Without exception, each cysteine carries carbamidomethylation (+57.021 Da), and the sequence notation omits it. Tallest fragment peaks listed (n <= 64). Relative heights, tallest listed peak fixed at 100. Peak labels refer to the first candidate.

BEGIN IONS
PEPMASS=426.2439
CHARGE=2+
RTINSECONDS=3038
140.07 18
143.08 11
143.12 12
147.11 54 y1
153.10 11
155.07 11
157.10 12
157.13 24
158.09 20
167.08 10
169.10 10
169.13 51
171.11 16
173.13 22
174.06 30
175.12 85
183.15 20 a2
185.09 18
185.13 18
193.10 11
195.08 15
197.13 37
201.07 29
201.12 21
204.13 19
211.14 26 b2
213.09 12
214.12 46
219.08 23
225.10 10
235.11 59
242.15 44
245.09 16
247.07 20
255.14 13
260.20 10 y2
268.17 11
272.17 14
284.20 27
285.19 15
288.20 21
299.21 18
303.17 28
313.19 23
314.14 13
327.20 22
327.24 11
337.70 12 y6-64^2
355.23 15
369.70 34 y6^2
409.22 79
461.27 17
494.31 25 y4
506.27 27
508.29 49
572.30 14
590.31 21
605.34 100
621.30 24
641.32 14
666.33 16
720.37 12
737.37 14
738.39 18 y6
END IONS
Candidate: LPM(+15.99)PHLK
Match confidence: probable
Modifications: oxidation on M3 | Elemental formula: C39H66N10O9S | Calculated monoisotopic mass: 850.4735 Da | Precursor error: -0.3 ppm | Bonds covered: 5 of 6 | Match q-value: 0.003 | Observed mass: 850.473 Da | Residues whose order the peaks leave open: P4-H5

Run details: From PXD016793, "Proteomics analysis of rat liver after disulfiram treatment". Source species: Rattus norvegicus. Liver homogenized in sodium deoxycholate buffer, reduced/alkylated (TCEP, chloroacetamide), trypsin digested, SDB-RPS StageTip cleanup; nanoLC C18 120 min gradient, Q Exactive HF-X DDA top20 HCD positive mode; MaxQuant LFQ. Recorded for this sample: strain: Sprague-Dawley; material: liver; treatment: none (standard diet alone); dose: 0 mg/kg body weight; medium: standard diet; time: 12 weeks. Protease: trypsin. The experiment used HCD for fragmentation.